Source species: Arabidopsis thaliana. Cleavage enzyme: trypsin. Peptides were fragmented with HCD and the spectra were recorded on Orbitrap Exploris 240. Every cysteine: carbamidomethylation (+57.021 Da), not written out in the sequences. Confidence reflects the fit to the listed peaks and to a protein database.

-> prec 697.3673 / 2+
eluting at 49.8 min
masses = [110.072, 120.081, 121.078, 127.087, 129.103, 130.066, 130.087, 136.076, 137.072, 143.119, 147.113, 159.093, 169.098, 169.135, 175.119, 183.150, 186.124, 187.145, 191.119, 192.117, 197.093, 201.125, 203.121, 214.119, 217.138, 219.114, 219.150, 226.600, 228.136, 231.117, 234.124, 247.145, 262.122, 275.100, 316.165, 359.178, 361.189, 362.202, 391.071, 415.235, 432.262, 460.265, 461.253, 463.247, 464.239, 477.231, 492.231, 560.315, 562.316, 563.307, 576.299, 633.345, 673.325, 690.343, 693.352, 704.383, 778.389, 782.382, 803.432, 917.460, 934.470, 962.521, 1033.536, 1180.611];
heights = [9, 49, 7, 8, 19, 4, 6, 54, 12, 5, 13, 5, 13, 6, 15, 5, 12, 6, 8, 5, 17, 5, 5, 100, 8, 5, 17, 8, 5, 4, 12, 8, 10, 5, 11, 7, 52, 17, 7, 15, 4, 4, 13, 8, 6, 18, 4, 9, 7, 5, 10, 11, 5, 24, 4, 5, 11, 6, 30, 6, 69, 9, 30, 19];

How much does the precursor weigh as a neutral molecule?
Multiplying (m/z − 1.00728) by 2 gives a neutral mass of 1392.720 Da.

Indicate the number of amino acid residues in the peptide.
It contains 12 residues.

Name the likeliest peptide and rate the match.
{"VNFVMLNVDNTK": "99%"}

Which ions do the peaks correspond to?
120.08  imm. F
129.10  y1-H2O
130.09  y1-NH3
147.11  y1
186.12  a2
197.09  b2-NH3
203.12  VM-CO internal
214.12  b2
219.15  FV-CO internal
228.14  LN internal
231.12  VM internal
234.12  NF-CO internal
247.15  FV internal
262.12  NF internal
359.18  MLN internal
361.19  b3
362.20  y3
477.23  y4
492.23  NFVM internal
576.30  y5
673.33  y6-NH3
690.34  y6
704.38  b6
803.43  y7
934.47  y8
1033.54  y9
1180.61  y10

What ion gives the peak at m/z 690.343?
Ion y6 is the peak at m/z 690.343: the last 6 residues (NVDNTK), charge 1+.

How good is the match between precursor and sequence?
The deviation from the calculated m/z of 697.3608 is +9.3 ppm.

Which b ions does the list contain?
b2, b3 and b6.